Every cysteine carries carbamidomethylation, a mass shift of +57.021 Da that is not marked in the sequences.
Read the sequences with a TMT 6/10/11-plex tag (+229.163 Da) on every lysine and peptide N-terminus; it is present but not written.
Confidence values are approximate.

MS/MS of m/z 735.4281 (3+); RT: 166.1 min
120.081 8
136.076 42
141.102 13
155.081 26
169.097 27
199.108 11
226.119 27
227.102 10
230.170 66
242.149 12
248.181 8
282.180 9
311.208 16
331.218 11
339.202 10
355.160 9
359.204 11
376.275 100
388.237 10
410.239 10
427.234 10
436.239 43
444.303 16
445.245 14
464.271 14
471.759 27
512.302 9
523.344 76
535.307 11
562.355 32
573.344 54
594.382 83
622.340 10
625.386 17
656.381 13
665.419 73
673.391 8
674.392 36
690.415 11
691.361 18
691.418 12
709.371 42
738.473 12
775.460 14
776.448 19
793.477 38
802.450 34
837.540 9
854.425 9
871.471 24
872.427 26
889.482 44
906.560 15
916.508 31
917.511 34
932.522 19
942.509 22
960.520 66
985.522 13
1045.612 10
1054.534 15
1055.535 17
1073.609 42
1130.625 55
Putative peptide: TLETQSALGPALQAAFK, confident
Mods: only the fixed ones | Calculated mass: 2203.2618 Da | Precursor error: +0.3 ppm | From protein: Protein transport protein Sec24A (SEC24A, O95486) | Position in protein: 609-625 | Measured neutral mass: 2203.262 Da | Order taken from the database: P10-A11
Fragment assignments:
120.081 8 immonium F
136.076 42 ?
141.102 13 PA-CO internal
155.081 26 GP internal
169.097 27 PA internal
199.108 11 ?
226.119 27 GPA internal
227.102 10 ?
230.170 66 tag ion
242.149 12 LQ internal
248.181 8 ?
282.180 9 PAL internal
311.208 16 ?
331.218 11 b1
339.202 10 ALGP internal
355.160 9 ?
359.204 11 ?
376.275 100 y1
388.237 10 ?
410.239 10 PALQ internal
427.234 10 ?
436.239 43 ?
444.303 16 b2
445.245 14 ?
464.271 14 ?
471.759 27 ?
512.302 9 ?
523.344 76 y2
535.307 11 ?
562.355 32 ?
573.344 54 b3
594.382 83 y3
622.340 10 ?
625.386 17 ?
656.381 13 b4-H2O
665.419 73 y4
673.391 8 ?
674.392 36 b4
690.415 11 ?
691.361 18 ?
691.418 12 ?
709.371 42 ?
738.473 12 ?
775.460 14 ?
776.448 19 y5-NH3
793.477 38 y5
802.450 34 b5
837.540 9 ?
854.425 9 ?
871.471 24 b6-H2O
872.427 26 ?
889.482 44 b6
906.560 15 y6
916.508 31 ?
917.511 34 ?
932.522 19 a7
942.509 22 b7-H2O
960.520 66 b7
985.522 13 ?
1045.612 10 a8
1054.534 15 ?
1055.535 17 ?
1073.609 42 b8
1130.625 55 b9
Apparently also in the isolation window: YAASSYLSLTPEQWK [z=3] - 464.271 b2, 535.307 b3, 562.355 y2, 622.340 b4, 690.415 y3, 709.371 b5, 916.508 y5, 985.522 b7

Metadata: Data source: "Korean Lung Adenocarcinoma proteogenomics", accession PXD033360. Origin (species): Homo sapiens. Sample details: material: lung tissue; clinical group: never-smoker lung adenocarcinoma without EGFR or ALK alteration; extract: tryptic peptides, high-pH reversed-phase fraction, global proteome; fraction: 14. Peptides were generated by digestion with trypsin. Fragmentation by HCD; spectra measured on Q Exactive.